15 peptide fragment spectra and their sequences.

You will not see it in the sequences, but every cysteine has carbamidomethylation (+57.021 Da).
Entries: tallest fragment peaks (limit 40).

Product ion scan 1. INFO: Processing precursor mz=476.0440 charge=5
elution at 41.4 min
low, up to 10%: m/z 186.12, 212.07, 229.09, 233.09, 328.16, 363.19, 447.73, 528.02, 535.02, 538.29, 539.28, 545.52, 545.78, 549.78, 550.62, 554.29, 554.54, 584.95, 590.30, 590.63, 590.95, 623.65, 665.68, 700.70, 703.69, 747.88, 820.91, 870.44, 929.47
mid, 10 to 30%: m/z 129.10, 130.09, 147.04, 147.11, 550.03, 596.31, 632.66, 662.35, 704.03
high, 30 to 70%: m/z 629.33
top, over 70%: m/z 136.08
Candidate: YNNVVHRTTSESLRLNESEK
Match probability: 0.90
Other candidates: none
Chemical formula: C99H162N32O36 | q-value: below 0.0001
Assigned peaks:
y1-H2O: 129.10
y1-NH3: 130.09
imm(Y): 136.08
y1: 147.11
internal NN: 229.09
internal NNV: 328.16
y3: 363.19
y9++: 538.29
y14+++: 550.62
y15+++: 596.31
y16+++: 629.33
y17+++: 662.35
b14-NH3++: 820.91

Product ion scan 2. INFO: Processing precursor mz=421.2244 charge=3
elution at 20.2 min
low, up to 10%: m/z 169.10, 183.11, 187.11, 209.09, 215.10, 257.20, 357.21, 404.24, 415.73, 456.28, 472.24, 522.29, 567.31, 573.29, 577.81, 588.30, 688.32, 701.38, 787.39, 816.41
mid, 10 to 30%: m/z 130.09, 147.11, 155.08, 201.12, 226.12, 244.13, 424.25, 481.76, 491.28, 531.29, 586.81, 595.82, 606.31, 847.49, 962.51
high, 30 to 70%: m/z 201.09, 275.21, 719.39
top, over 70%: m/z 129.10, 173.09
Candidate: AEVDKLDTDKK
Match probability: 0.99
Other candidates: none
Chemical formula: C53H92N14O21 | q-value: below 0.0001
Assigned peaks:
y1-H2O: 129.10
y1-NH3: 130.09
y1: 147.11
a2: 173.09
y3-NH3++: 187.11
b2: 201.09
internal VD: 215.10
internal DK: 244.13
y2-H2O: 257.20
y2: 275.21
internal DKL: 357.21
y7-NH3++: 415.73
y7++: 424.25
internal VDKL: 456.28
internal EVDK: 472.24
y8++: 481.76
y4: 491.28
y9-H2O++: 522.29
y9++: 531.29
y10-H2O++: 586.81
y5-H2O: 588.30
y10++: 595.82
y5: 606.31
y6-H2O: 701.38
y6: 719.39
y7: 847.49
y8: 962.51

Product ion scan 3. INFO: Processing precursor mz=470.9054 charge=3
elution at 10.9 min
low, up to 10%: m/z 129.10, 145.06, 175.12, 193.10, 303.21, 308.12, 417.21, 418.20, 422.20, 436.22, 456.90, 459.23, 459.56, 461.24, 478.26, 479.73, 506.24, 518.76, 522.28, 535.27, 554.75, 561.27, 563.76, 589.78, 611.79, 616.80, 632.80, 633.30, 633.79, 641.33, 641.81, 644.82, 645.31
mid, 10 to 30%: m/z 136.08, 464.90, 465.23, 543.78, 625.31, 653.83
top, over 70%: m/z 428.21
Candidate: SGYMRNQRDRK
Match probability: 0.90
Other candidates: none
Chemical formula: C56H95N23O18S | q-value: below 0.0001
Assigned peaks:
y1-H2O: 129.10
imm(Y): 136.08
b2: 145.06
y2: 303.21
b3: 308.12
precursor-H2O+++: 464.90
precursor-NH3+++: 465.23
y7-NH3++: 478.26
y8-NH3++: 543.78
b9++: 554.75
y9-NH3++: 625.31
b10++: 632.80
y10-NH3++: 653.83

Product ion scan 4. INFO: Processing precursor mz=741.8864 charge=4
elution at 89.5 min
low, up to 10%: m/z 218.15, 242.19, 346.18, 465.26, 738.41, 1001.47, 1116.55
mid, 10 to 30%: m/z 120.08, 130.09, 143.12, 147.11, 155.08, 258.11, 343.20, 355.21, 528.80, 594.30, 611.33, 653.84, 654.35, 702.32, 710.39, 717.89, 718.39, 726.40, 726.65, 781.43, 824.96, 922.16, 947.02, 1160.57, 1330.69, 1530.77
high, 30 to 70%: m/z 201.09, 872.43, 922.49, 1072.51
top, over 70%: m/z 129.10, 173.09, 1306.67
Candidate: AEGIEARVMDPFTIKPLDEAAVQQHAK
Match probability: 0.90
Other candidates: none
Chemical formula: C130H210N36O41S | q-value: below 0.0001
Assigned peaks:
imm(F): 120.08
y1-H2O: 129.10
y1-NH3: 130.09
y1: 147.11
a2: 173.09
b2: 201.09
y2: 218.15
internal IK: 242.19
b3: 258.11
internal PFT: 346.18
y3: 355.21
y4-H2O: 465.26
y5-NH3: 594.30
y5: 611.33
y12++: 653.84
y12++ 13C: 654.35
y6: 710.39
y13++: 717.89
y13++ 13C: 718.39
y7: 781.43
y15++: 824.96
y25+++: 922.16
y25+++ 13C: 922.49
y17++: 947.02
b10: 1072.51
y12: 1306.67
b14: 1530.77

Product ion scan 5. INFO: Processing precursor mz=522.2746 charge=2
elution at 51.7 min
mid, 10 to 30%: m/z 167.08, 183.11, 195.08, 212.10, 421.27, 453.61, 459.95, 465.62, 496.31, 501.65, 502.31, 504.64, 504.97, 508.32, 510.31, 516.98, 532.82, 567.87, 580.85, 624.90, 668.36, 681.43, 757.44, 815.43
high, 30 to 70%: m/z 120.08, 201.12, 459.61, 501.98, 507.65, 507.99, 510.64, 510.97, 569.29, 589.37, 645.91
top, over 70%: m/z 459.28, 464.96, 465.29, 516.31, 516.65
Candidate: EVFVTSAYK
Match probability: 0.90
Other candidates: none
Chemical formula: C49H74N10O15 | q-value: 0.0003
Assigned peaks:
imm(F): 120.08
a2: 201.12
y5: 569.29
y6: 668.36
y7: 815.43

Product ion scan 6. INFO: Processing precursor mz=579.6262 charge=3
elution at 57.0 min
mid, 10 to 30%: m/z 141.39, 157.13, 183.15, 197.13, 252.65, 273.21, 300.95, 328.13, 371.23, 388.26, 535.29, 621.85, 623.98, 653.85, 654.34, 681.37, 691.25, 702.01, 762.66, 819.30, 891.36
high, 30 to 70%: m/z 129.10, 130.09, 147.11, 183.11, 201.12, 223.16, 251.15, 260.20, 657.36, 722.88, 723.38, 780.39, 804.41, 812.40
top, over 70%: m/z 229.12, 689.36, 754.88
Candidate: LDMATNRDSVVM[+15.9949]QIK
Match probability: 0.99
Other candidates: none
Chemical formula: C71H125N21O25S2 | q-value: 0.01
Assigned peaks:
y1-H2O: 129.10
y1-NH3: 130.09
y1: 147.11
a2: 201.12
b2: 229.12
y2: 260.20
y3-NH3: 371.23
y3: 388.26
y4: 535.29
y11-CH4SO++: 621.85
y11++: 653.85
y11++ 13C: 654.34
y12-CH4SO++: 657.36
y12++: 689.36
y13-CH4SO++: 722.88
y13-CH4SO++ 13C: 723.38
y13++: 754.88
y14-CH4SO++: 780.39
y14++: 812.40

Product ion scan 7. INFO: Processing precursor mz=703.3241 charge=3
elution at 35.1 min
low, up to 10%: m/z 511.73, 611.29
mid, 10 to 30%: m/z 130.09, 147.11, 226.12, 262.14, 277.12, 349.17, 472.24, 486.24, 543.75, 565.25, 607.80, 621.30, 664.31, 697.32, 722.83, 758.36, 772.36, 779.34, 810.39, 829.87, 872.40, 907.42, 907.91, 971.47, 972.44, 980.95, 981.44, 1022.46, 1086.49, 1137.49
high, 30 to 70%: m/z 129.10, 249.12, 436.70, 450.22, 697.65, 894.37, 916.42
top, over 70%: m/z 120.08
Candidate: EEKKAEAANDDTQISEDSK
Match probability: 0.90
Other candidates: none
Chemical formula: C84H138N24O39 | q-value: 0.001
Assigned peaks:
y1-H2O: 129.10
y1-NH3: 130.09
y1: 147.11
y3: 349.17
b9++: 486.24
y9++: 511.73
b10++: 543.75
y5: 565.25
y13++: 697.32
precursor-NH3+++: 697.65
b14++: 772.36
y8: 907.42
y17-H2O++: 916.42
b9: 971.47
b18-H2O++: 972.44
y18-H2O++: 980.95
b18++: 981.44
y9: 1022.46
b10: 1086.49
y10: 1137.49

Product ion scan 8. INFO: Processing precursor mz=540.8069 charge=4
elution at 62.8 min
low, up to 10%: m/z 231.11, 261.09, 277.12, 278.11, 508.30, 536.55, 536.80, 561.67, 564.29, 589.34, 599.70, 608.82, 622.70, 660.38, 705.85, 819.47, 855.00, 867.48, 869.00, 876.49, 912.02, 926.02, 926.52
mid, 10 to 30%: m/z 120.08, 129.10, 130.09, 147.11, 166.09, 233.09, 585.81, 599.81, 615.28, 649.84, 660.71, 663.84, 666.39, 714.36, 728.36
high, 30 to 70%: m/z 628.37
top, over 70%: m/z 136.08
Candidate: YNSLIRVHTVNARFVGSVK
Match probability: 0.90
Other candidates: none
Chemical formula: C97H158N30O26 | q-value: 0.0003
Assigned peaks:
imm(F): 120.08
y1-H2O: 129.10
y1-NH3: 130.09
imm(Y): 136.08
y1: 147.11
b2-NH3: 261.09
b2: 278.11
precursor-NH3++++: 536.55
precursor-NH3++++ 13C: 536.80
y15+++: 561.67
y11++: 589.34
y17+++: 628.37
y18+++: 666.39

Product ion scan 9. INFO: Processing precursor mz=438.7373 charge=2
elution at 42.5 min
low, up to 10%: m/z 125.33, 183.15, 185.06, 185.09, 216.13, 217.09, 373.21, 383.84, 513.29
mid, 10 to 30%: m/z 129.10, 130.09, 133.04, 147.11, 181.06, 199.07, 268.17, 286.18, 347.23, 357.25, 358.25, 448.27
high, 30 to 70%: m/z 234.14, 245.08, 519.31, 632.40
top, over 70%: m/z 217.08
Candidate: DELATLSK
Match probability: 0.99
Other candidates: none
Chemical formula: C37H65N9O15 | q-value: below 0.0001
Assigned peaks:
y1-H2O: 129.10
y1-NH3: 130.09
y1: 147.11
y2-H2O: 216.13
a2: 217.08
y2: 234.14
b2: 245.08
internal LAT-H2O: 268.17
internal LAT: 286.18
y3: 347.23
internal ATLS: 373.21
y4: 448.27
y5: 519.31
y6: 632.40

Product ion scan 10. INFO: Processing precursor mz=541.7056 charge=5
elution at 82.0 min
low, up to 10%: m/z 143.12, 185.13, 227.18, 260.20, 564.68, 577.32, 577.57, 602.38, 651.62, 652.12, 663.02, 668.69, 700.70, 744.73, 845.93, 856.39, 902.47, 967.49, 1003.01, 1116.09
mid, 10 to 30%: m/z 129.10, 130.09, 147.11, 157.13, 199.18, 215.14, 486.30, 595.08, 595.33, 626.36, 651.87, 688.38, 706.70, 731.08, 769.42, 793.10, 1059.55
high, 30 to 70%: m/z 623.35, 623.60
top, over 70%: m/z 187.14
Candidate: TLLADKGEIRVGSRYQTEVTNLLK
Match probability: 0.90
Other candidates: none
Chemical formula: C118H202N34O38 | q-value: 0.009
Assigned peaks:
y1-H2O: 129.10
y1-NH3: 130.09
y1: 147.11
internal LA-CO: 157.13
internal LA: 185.13
y3++: 187.14
internal LL-CO: 199.18
b2: 215.14
internal LL: 227.18
y2: 260.20
y16+++: 626.36
y18+++: 688.38
y19+++: 731.08
y20+++: 769.42
y21+++: 793.10

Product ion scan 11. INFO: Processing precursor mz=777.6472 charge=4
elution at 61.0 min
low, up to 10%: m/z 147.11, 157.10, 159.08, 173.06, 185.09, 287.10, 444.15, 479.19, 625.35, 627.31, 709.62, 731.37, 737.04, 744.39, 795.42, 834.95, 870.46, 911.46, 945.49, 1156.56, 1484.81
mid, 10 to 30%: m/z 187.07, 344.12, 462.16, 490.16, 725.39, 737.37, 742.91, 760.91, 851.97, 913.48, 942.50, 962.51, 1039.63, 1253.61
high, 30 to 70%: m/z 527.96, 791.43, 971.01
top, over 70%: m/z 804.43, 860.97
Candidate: GESPGAAEERSLPSASPPSSSSPGVERVAAIK
Match probability: 0.90
Other candidates: none
Chemical formula: C130H215N39O49 | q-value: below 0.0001
Assigned peaks:
y1: 147.11
a2: 159.08
b2: 187.07
y16+++: 527.96
y15++: 742.91
y16++: 791.43
y17++: 834.95
y29+++: 945.49
y20++: 962.51
y10: 1039.63
y15: 1484.81

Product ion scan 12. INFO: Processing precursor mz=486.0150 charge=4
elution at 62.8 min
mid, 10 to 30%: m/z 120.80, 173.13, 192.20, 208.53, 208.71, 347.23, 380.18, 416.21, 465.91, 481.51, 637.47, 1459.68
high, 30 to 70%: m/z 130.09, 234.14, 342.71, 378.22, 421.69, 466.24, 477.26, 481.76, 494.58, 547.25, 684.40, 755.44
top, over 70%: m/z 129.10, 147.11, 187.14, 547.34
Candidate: QRDKDDTITLAHSILSK
Match probability: 0.90
Other candidates: none
Chemical formula: C82H141N25O29 | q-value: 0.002
Assigned peaks:
y1-H2O: 129.10
y1-NH3: 130.09
y1: 147.11
y2: 234.14
y6++: 342.71
y3: 347.23
y7++: 378.22
precursor-H2O++++: 481.51
precursor-H2O++++ 13C: 481.76
b13+++: 494.58
y5: 547.34
y6: 684.40
y7: 755.44

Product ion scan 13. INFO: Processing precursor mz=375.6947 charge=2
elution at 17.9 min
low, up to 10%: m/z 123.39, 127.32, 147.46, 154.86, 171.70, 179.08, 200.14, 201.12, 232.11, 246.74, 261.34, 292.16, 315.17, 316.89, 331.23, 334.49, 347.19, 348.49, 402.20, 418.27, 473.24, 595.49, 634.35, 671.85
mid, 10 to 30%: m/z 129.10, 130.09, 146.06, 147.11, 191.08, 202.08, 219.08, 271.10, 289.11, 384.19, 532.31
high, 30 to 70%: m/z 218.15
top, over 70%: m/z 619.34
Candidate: MSNSIAK
Match probability: 0.99
Other candidates: none
Chemical formula: C30H55N9O11S | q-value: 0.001
Assigned peaks:
y1-H2O: 129.10
y1-NH3: 130.09
y1: 147.11
a2: 191.08
y2-H2O: 200.14
y2-NH3: 201.12
internal SN: 202.08
y2: 218.15
b2: 219.08
internal SNS-H2O: 271.10
internal SNS: 289.11
internal NSI: 315.17
y3: 331.23
internal SNSI: 402.20
y4: 418.27
y5: 532.31
y6: 619.34

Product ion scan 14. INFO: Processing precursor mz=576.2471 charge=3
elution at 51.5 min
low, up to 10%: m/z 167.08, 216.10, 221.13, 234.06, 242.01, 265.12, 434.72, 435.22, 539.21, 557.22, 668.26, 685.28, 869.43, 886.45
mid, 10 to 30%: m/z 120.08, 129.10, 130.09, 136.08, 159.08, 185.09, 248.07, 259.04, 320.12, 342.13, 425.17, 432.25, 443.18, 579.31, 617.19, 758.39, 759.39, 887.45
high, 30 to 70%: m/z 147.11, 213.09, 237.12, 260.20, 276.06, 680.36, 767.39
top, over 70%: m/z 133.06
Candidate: DCPDETNQSTFGDIK
Match probability: 0.99
Other candidates: none
Chemical formula: C70H107N19O30S | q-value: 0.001
Assigned peaks:
imm(F): 120.08
y1-H2O: 129.10
y1-NH3: 130.09
y1: 147.11
a2: 248.07
y2: 260.20
b2: 276.06
internal FGD: 320.12
internal PDE: 342.13
y4: 432.25
internal PDET: 443.18
internal PDETN: 557.22
y5: 579.31
b5: 617.19
y6: 680.36
internal PDETNQ: 685.28
y7: 767.39

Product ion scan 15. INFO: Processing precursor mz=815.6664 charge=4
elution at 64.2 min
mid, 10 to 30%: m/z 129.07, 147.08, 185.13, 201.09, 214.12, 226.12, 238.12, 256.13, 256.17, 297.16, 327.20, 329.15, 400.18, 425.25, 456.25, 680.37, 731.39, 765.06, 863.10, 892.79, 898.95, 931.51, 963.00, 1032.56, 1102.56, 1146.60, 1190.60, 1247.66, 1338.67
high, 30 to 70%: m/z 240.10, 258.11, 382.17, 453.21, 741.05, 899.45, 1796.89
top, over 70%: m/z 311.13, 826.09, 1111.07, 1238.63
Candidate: EQAAALAEPSAPQAKPTSYTSQTSLNQWRK
Match probability: 0.90
Other candidates: none
Chemical formula: C141H223N41O48 | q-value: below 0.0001
Assigned peaks:
internal AL: 185.13
internal AE: 201.09
internal AAA: 214.12
internal PQ: 226.12
internal PSA-H2O: 238.12
b2-H2O: 240.10
internal PSA: 256.13
internal AAL: 256.17
b2: 258.11
internal APQ: 297.16
b3-H2O: 311.13
internal KPT: 327.20
b3: 329.15
b4-H2O: 382.17
b4: 400.18
internal PQAK: 425.25
b5-H2O: 453.21
y5: 731.39
y19+++: 741.05
y22+++: 826.09
y24+++: 892.79
y15++: 898.95
y15++ 13C: 899.45
y7: 931.51
y16++: 963.00
y8: 1032.56
y19-NH3++: 1102.56
y19++: 1111.07
y20++: 1146.60
y22++: 1238.63
y10: 1247.66
y24++: 1338.67
y15: 1796.89

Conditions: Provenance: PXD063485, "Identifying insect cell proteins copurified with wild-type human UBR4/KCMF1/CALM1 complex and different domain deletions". Species sampled: Trichoplusia ni. Human UBR4/KCMF1/CALM1 E4 ubiquitin ligase complexes (wild type and deletions of the KCMF1 ZZ-DZB domain, the UBR4 BS2 domain or the UBR4 UBL domain) were purified from insect cells. LC-MS identified insect proteins that copurify with the complexes, looking for proteins lost on domain deletion. Digests with three proteases were used to map the native N-termini of the copurified proteins. Each run is a combined search result covering several complex variants. Recorded for this sample: strain: High Five cells; material: purified recombinant human UBR4/KCMF1/CALM1 complex with copurified insect proteins; extract: HisTrap affinity and size-exclusion purification. For digestion, trypsin was used. MS2 spectra: HCD, acquired on Orbitrap Exploris 480.